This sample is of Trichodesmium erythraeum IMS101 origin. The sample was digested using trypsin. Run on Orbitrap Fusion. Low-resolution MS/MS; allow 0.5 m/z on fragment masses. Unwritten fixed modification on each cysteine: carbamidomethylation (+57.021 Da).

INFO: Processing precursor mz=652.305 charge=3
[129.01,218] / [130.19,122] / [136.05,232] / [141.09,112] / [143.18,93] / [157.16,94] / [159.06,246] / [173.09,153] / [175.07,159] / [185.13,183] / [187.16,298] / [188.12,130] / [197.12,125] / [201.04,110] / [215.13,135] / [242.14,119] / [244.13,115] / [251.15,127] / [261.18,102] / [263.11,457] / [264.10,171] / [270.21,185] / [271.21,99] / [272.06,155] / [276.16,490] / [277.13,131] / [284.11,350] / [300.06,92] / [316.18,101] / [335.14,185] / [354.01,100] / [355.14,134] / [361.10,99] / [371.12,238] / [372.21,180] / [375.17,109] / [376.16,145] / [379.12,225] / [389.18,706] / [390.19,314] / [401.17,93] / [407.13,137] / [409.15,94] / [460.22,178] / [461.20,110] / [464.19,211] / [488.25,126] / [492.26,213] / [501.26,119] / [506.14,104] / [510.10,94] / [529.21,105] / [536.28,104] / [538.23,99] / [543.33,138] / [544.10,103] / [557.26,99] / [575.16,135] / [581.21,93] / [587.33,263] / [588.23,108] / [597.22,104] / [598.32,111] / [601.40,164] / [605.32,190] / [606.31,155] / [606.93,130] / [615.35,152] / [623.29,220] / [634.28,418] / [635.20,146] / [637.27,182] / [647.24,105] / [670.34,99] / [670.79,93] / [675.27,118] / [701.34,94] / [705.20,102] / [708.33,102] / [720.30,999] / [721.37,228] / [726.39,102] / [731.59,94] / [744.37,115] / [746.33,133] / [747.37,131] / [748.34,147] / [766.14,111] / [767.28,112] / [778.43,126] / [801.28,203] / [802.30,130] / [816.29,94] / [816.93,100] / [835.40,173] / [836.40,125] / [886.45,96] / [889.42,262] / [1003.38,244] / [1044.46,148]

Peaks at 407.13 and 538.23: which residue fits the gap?
For a gap of 131.10, the match is methionine (M), with residue mass 131.04.

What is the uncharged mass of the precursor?
Computed: 1953.893 Da. Method: (m/z − 1.00728) × 3.

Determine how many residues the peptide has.
The peptide is 17 residues long.

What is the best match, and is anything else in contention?
1) YGWMVEVSPADPSFQNK (0.99)

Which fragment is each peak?
136.05  imm(Y)
159.06  imm(W)
261.18  y2
379.12  a3
389.18  y3
407.13  b3
536.28  y4
538.23  b4
623.29  y5
637.27  b5
720.30  y6
721.37  y6 isotope
835.40  y7
1003.38  y9

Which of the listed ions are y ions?
y2, y3, y4, y5, y6, y7 and y9.

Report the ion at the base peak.
Assignment for m/z 720.30: y6, i.e. the last 6 residues (PSFQNK), charge 1+.

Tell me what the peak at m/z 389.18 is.
Ion y3 is the peak at m/z 389.18: the last 3 residues (QNK), charge 1+.

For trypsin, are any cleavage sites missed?
No missed sites.